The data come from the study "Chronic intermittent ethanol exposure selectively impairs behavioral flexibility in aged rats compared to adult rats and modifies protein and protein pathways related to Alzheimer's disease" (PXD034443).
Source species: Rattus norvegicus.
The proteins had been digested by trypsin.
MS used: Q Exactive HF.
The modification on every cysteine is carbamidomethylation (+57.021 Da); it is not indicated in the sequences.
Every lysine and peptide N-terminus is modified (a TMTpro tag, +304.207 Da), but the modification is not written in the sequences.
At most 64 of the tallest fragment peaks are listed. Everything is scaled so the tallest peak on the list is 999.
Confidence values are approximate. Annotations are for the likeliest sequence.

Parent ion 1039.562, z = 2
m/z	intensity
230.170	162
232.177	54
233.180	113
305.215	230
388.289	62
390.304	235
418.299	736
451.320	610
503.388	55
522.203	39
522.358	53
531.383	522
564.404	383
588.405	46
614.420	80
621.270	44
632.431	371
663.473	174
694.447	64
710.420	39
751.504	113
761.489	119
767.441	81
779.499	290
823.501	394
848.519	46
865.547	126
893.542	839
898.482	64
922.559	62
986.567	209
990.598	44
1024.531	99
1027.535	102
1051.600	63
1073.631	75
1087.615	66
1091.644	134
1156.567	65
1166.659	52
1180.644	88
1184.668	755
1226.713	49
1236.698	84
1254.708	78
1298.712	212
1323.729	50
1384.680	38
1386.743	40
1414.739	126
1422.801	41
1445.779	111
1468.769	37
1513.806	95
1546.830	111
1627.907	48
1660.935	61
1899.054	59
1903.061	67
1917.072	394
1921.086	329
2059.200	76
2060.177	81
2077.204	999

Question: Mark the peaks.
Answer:
m/z 451.32: y1 +K
m/z 522.36: y2 +A
m/z 710.42: y4 +GM
m/z 767.44: y5 +G
m/z 898.48: y6 +M
m/z 1156.57: y8 +EE
m/z 1384.68: y10 +EV
m/z 418.30: b1 +L
m/z 531.38: b2 +I
m/z 694.45: b3 +Y
m/z 922.56: b5 +EV
m/z 1051.60: b6 +E
m/z 1180.64: b7 +E
m/z 390.30: a1
m/z 503.39: a2
m/z 305.22: cleaved tag

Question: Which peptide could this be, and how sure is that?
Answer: LIYEVEEMGGMAK
P(correct): 0.99
Close rivals: n/a
Further peaks fit a co-eluting peptide: LLTFNPTYCVLK/2 at m/z 1039.10, with y2 564.40, b3 632.43, y3 663.47, b4 779.50, y4 823.50, b5 893.54, y5 986.57, b6 990.60, y6 1087.62, b7 1091.64, y7 1184.67, b8 1254.71, y8 1298.71, b9 1414.74, y9 1445.78, b10 1513.81, y10 1546.83